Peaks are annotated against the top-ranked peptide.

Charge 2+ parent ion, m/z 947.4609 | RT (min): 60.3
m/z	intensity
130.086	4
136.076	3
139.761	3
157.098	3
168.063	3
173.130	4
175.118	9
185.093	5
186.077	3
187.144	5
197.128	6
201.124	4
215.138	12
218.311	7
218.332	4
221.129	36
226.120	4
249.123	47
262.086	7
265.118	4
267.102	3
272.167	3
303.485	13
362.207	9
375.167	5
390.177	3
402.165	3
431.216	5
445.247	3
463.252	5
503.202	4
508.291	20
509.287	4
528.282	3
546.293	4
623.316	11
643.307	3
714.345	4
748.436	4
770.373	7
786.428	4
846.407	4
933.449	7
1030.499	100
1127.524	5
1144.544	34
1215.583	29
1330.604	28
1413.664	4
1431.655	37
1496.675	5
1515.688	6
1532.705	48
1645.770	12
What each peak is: 1030.50 -> y8+ | 1532.71 -> y13+ | 249.12 -> b2+ | 1431.66 -> y12+ | 221.13 -> a2+ | 1144.54 -> y9+ | 1215.58 -> y10+ | 1330.60 -> y11+ | 508.29 -> y4+ | 215.14 -> internal IT | 1645.77 -> y14+ | 623.32 -> y5+ | 175.12 -> y1+ | 362.21 -> b3+ | 933.45 -> y7+ | 770.37 -> y6+ | 197.13 -> internal IT-H2O | 1515.69 -> y13-NH3+ | 1127.52 -> y9-NH3+ | 463.25 -> b4+ | 431.22 -> internal ITTD | 375.17 -> internal NPY | 187.14 -> internal IT-CO | 846.41 -> b8-H2O+ | 1413.66 -> y12-H2O+ | 546.29 -> b5-H2O+ | 136.08 -> Y immonium | 445.25 -> b4-H2O+ | 402.17 -> internal TDAN
Peptide: TFITTDANPYFDSFVR (0.90)
Error: +6.7 ppm | Bonds covered: 12 of 15 | Stretches of unproven order: T1-F2, S13-V15

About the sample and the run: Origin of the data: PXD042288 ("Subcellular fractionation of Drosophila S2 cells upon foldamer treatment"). The origin of the sample is Drosophila melanogaster. Recorded for this sample: material: cultured cells; medium: Schneider's Drosophila medium; time: 48 h. Digested with trypsin. Precursors were fragmented using HCD; instrument: Q Exactive HF.